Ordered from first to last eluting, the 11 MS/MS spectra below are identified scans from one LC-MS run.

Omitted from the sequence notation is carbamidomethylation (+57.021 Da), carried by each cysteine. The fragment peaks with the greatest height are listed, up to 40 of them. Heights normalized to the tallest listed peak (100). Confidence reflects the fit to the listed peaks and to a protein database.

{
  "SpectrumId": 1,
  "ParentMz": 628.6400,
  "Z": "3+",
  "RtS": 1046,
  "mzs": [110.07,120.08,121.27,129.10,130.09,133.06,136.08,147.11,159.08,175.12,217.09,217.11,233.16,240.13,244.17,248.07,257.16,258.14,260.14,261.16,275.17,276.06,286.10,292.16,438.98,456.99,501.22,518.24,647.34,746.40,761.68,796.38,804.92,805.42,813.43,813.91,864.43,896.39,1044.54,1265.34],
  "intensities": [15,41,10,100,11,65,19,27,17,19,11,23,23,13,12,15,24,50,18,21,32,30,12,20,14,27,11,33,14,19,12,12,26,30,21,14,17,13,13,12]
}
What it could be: {"DCTEYKVELVKEDQK": "90%"}
Ions assigned: 147.11 [y1 +K], 275.17 [y2 +Q], 647.34 [y5 +KED], 746.40 [y6 +V], 804.92 [y13++], 276.06 [b2 +DC], 896.39 [b7], 129.10 [y1-H2O], 130.09 [y1-NH3], 257.16 [y2-H2O], 258.14 [y2-NH3], 796.38 [b13-H2O++], 248.07 [a2], 136.08 [immonium Y], 805.42 [y13++ isotope]

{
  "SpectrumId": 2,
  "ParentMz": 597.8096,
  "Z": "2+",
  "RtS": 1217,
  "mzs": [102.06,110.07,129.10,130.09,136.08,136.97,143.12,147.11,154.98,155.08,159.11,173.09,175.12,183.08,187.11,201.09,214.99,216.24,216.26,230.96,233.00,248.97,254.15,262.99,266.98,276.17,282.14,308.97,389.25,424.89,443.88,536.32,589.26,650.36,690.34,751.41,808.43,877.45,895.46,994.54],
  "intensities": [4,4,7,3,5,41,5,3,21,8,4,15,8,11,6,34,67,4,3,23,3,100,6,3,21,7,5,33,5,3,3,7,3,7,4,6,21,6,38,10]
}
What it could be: {"EAVSGTNFITR": "99%"}
Ions assigned: 175.12 [y1 +R], 276.17 [y2 +T], 389.25 [y3 +I], 536.32 [y4 +F], 650.36 [y5 +N], 751.41 [y6 +T], 808.43 [y7 +G], 895.46 [y8 +S], 994.54 [y9 +V], 201.09 [b2 +EA], 877.45 [y8-H2O], 183.08 [b2-H2O], 282.14 [b3-H2O], 102.06 [a1], 173.09 [a2]

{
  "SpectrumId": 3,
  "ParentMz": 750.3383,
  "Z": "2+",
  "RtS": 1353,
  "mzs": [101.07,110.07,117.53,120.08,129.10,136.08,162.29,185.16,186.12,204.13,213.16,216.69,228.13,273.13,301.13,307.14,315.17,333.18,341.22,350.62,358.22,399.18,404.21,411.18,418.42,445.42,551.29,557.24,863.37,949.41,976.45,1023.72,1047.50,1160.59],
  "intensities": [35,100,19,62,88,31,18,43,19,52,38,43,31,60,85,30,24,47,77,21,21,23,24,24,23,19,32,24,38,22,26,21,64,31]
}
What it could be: {"HYQQMNFFAEGK": "99%"}
Ions assigned: 204.13 [y2 +GK], 333.18 [y3 +E], 404.21 [y4 +A], 551.29 [y5 +F], 301.13 [b2 +HY], 557.24 [b4 +QQ], 949.41 [b7 +MNF], 129.10 [y1-H2O], 186.12 [y2-H2O], 315.17 [y3-H2O], 411.18 [b3-H2O], 273.13 [a2], 101.07 [immonium Q], 110.07 [immonium H], 120.08 [immonium F], 136.08 [immonium Y]

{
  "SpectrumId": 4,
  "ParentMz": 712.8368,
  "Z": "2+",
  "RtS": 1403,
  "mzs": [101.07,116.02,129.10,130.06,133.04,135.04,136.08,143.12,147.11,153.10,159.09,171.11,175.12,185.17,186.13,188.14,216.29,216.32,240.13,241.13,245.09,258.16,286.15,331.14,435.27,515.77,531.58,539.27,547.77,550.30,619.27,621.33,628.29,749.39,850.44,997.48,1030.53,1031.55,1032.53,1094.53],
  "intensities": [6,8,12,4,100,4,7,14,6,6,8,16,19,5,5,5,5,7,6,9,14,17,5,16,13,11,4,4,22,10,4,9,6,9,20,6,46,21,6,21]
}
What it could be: {"GLCPM[Oxidation]TQADFIR": "99%"}
Ions assigned: 175.12 [y1 +R], 435.27 [y3 +FI], 550.30 [y4 +D], 621.33 [y5 +A], 749.39 [y6 +Q], 850.44 [y7 +T], 997.48 [y8 +M[Oxidation]], 1094.53 [y9 +P], 547.77 [y9++], 171.11 [b2 +GL], 331.14 [b3 +C], 1030.53 [y9-CH4SO], 515.77 [y9-CH4SO++], 619.27 [y10-NH3++], 153.10 [b2-H2O], 143.12 [a2], 101.07 [immonium Q], 133.04 [immonium C(cam)]

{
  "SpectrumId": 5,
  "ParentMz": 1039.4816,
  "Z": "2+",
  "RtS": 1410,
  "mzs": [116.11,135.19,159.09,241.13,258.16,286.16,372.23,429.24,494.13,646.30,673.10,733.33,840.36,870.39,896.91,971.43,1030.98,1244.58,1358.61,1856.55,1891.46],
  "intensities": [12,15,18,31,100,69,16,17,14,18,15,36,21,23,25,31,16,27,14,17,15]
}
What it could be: {"WVIGSQYCLTHSGCGPGAK": "90%"}
Ions assigned: 372.23 [y4], 429.24 [y5 +G], 646.30 [y7 +GC], 733.33 [y8 +S], 870.39 [y9 +H], 971.43 [y10 +T], 840.36 [y16++], 896.91 [y17++ +I], 286.16 [b2 +WV], 258.16 [a2], 1030.98 [parent-NH3++], 159.09 [immonium W]

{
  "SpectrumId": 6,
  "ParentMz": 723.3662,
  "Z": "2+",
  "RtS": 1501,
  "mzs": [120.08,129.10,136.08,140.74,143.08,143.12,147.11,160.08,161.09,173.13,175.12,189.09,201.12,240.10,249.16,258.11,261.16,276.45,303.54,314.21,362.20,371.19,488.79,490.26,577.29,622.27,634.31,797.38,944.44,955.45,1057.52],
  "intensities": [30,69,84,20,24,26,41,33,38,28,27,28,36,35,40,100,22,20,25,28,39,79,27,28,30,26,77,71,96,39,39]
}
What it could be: {"TSSLLFYGSQGTGK": "99%"}
Ions assigned: 147.11 [y1 +K], 362.20 [y4 +GTG], 490.26 [y5 +Q], 577.29 [y6 +S], 634.31 [y7 +G], 797.38 [y8 +Y], 944.44 [y9 +F], 1057.52 [y10 +L], 189.09 [b2 +TS], 129.10 [y1-H2O], 258.11 [b3-H2O], 371.19 [b4-H2O], 161.09 [a2], 173.13 [int SL-CO], 201.12 [int SL], 261.16 [int LF], 314.21 [int SLL], 120.08 [immonium F], 136.08 [immonium Y]

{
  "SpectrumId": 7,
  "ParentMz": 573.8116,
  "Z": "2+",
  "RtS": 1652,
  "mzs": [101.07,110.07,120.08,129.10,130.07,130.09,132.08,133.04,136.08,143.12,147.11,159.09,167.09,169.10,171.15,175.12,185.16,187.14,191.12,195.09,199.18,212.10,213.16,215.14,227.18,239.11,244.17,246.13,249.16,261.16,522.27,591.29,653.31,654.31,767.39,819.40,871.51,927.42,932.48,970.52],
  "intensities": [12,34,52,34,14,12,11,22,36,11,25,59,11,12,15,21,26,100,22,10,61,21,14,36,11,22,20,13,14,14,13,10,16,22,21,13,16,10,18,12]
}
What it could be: {"TILEVSGWNK": "99%"}
Ions assigned: 147.11 [y1 +K], 261.16 [y2 +N], 591.29 [y5 +SGW], 819.40 [y7 +EV], 932.48 [y8 +L], 215.14 [b2 +TI], 129.10 [y1-H2O], 130.09 [y1-NH3], 187.14 [a2], 159.09 [immonium W]

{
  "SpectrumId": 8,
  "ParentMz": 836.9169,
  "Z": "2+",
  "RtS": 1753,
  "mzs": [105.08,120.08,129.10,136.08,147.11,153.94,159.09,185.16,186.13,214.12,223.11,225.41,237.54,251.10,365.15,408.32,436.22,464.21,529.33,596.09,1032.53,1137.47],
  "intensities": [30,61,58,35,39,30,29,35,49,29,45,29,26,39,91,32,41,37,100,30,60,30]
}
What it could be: {"SYNVIFM[Oxidation]GTDPSVVK": "90%"}
Ions assigned: 147.11 [y1 +K], 529.33 [y5], 251.10 [b2 +SY], 365.15 [b3 +N], 464.21 [b4 +V], 129.10 [y1-H2O], 1032.53 [y10-CH4SO], 223.11 [a2], 436.22 [a4], 186.13 [int NV-CO], 214.12 [int NV], 120.08 [immonium F], 136.08 [immonium Y]

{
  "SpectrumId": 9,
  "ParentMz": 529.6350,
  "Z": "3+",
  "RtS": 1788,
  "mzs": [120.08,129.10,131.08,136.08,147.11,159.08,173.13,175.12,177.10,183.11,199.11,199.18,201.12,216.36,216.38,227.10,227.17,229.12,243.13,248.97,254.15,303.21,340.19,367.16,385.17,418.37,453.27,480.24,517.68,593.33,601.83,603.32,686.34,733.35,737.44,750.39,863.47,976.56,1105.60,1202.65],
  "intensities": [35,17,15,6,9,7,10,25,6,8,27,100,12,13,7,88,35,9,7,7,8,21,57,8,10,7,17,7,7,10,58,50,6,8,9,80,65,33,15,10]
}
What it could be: {"ILSAPEIIFGNEKR": "99%"}
Ions assigned: 175.12 [y1 +R], 303.21 [y2 +K], 603.32 [y5 +GNE], 750.39 [y6 +F], 863.47 [y7 +I], 976.56 [y8 +I], 1105.60 [y9 +E], 1202.65 [y10 +P], 601.83 [y10++], 227.17 [b2 +IL], 593.33 [b6-H2O], 199.18 [a2], 131.08 [int SA-CO], 159.08 [int SA], 173.13 [int LS-CO], 183.11 [int LS-H2O], 199.11 [int PE-CO], 201.12 [int LS], 227.10 [int PE], 243.13 [int EI], 340.19 [int PEI], 385.17 [int SAPE], 453.27 [int PEII], 120.08 [immonium F]

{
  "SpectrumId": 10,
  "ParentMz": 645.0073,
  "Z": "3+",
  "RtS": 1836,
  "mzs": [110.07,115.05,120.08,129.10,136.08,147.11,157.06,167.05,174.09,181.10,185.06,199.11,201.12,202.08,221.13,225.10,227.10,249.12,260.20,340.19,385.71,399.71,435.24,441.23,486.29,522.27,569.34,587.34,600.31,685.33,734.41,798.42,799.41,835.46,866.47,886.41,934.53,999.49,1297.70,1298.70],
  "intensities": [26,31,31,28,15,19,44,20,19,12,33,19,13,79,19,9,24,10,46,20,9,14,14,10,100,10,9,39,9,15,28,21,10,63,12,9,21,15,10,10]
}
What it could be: {"SNPTVHSYLVTFTPELK": "99%"}
Ions assigned: 147.11 [y1 +K], 260.20 [y2 +L], 486.29 [y4 +PE], 587.34 [y5 +T], 734.41 [y6 +F], 835.46 [y7 +T], 934.53 [y8 +V], 1297.70 [y11 +SYL], 866.47 [y15++], 202.08 [b2 +SN], 886.41 [b8], 999.49 [b9 +L], 600.31 [b11++ +VT], 129.10 [y1-H2O], 569.34 [y5-H2O], 185.06 [b2-NH3], 174.09 [a2], 181.10 [int PT-H2O], 199.11 [int PT], 201.12 [int TV], 221.13 [int TF-CO], 225.10 [int HS], 227.10 [int PE], 249.12 [int TF], 340.19 [int PEL], 435.24 [int PTVH], 441.23 [int TPEL], 522.27 [int PTVHS], 685.33 [int PTVHSY], 110.07 [immonium H], 120.08 [immonium F], 136.08 [immonium Y], 1298.70 [y11 isotope]

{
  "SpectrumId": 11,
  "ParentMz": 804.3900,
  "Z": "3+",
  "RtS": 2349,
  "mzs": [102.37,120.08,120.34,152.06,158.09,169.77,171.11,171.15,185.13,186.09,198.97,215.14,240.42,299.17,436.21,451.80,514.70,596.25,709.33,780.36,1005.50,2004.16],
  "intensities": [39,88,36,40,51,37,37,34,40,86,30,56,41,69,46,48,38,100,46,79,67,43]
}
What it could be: {"NAITGLEVLDFNNTEALCSSSR": "90%"}
Ions assigned: 436.21 [y4], 596.25 [y5 +C], 709.33 [y6 +L], 780.36 [y7 +A], 186.09 [b2 +NA], 299.17 [b3 +I], 158.09 [a2], 185.13 [int AI], 215.14 [int IT], 120.08 [immonium F]

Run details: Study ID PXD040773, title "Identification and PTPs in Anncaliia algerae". The sample originates from Anncaliia algerae. The study sought new polar tube proteins of the microsporidian Anncaliia algerae. Polar tubes were purified from germinated spores, and their proteins were extracted in three ways (total extract, SDS extract, and sequential SDS then DTT extract) and identified by LC-MS/MS. Experimental condition: material: purified polar tubes from germinated spores; extract: total extract: 2.5% SDS with 100 mM DTT. Proteins were digested with trypsin. Peptides were fragmented with HCD and the spectra were recorded on Q Exactive HF.